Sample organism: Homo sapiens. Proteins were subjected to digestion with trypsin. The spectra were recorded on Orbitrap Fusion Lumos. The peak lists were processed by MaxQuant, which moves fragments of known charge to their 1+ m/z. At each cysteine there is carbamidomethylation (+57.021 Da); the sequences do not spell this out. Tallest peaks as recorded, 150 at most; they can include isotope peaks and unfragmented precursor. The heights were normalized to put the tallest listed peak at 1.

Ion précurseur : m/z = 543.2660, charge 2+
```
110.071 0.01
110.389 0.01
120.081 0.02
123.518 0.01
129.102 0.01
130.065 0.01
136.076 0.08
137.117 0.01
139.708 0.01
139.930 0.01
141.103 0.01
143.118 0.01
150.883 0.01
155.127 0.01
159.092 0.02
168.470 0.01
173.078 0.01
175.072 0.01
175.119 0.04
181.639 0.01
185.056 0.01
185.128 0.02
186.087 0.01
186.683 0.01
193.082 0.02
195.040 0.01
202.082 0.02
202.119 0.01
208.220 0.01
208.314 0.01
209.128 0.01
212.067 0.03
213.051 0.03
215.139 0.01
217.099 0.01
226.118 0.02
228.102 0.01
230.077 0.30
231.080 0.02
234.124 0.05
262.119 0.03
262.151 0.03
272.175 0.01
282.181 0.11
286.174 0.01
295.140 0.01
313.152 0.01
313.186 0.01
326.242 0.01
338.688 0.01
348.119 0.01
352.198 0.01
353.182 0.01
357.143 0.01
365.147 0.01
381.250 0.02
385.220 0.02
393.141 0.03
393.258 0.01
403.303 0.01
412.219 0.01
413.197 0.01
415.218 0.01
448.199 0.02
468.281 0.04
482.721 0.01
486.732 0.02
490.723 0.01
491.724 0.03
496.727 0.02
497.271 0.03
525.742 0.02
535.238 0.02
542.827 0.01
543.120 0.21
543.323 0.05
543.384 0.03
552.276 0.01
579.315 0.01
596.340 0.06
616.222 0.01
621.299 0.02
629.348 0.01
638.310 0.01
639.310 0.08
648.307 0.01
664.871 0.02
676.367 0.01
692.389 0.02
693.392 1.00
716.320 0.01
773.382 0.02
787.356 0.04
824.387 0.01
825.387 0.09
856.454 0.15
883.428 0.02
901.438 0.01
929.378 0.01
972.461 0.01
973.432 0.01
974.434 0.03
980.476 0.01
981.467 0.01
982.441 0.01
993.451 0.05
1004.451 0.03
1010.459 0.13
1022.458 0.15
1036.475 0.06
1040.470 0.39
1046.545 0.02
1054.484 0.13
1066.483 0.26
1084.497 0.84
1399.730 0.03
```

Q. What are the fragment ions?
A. [(136.076, "imm(Y)"), (185.128, "y1"), (202.082, "a2"), (212.067, "b2-H2O"), (213.051, "b2-NH3"), (230.077, "b2"), (231.080, "b2 13C"), (282.181, "y2"), (295.140, "internal-PQS-H2O"), (313.152, "internal-PQS"), (338.688, "y6-NH3 2+"), (365.147, "a3"), (381.250, "y3"), (393.141, "b3"), (412.219, "internal-PQSV"), (468.281, "y4"), (579.315, "y5-NH3"), (596.340, "y5"), (676.367, "y6-NH3"), (693.392, "y6"), (856.454, "y7")]

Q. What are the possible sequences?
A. DNYPQSVPR(+10)
Chance of being right: 99%

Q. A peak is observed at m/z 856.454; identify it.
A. For m/z 856.454, the assignment is y7: the last 7 residues (YPQSVPR), charge 1+.

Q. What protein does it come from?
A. Unconventional myosin-Ic (MYO1C, O00159), residues 886 to 894.

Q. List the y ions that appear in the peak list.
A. y1, y2, y3, y4, y5, y6 and y7.

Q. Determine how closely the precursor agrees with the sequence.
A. The calculated value is m/z 543.2661, and the resulting error is -0.2 ppm.